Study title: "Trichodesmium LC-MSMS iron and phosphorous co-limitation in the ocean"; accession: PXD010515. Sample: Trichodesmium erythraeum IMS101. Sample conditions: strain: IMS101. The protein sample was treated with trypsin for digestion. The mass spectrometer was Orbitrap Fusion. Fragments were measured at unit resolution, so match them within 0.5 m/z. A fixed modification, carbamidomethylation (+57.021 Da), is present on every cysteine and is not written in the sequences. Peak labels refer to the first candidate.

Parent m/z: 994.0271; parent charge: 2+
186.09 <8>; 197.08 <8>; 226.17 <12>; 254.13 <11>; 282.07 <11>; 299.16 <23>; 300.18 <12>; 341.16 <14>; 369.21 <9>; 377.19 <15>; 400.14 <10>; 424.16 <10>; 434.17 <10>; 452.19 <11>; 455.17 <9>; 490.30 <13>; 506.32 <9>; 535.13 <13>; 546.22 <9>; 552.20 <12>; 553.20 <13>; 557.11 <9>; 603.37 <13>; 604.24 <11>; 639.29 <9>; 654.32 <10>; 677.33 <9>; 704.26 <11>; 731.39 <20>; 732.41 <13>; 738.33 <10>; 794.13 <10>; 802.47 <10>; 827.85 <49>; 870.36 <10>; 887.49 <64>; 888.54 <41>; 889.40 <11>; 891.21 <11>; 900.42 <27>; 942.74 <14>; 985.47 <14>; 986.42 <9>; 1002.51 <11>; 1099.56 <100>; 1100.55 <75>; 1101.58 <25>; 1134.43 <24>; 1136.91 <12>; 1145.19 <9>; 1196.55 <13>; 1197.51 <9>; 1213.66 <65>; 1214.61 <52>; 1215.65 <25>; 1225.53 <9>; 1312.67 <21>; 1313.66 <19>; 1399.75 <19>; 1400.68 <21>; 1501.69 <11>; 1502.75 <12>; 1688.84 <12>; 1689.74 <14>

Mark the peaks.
[(186.09, "b2+"), (282.07, "b3-NH3+"), (299.16, "b3+"), (369.21, "b4-NH3+"), (377.19, "y3+"), (490.30, "y4+"), (603.37, "y5+"), (731.39, "y6+"), (887.49, "y8+"), (888.54, "y8+ M+1"), (1002.51, "y9+"), (1099.56, "y10+"), (1213.66, "y11+"), (1214.61, "y11+ M+1"), (1312.67, "y12+"), (1313.66, "y12+ M+1"), (1399.75, "y13+"), (1688.84, "y16+"), (1689.74, "y16+ M+1")]

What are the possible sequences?
QGLSTTSVNPDGVQLLTTR (99%)

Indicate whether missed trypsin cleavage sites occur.
There are none.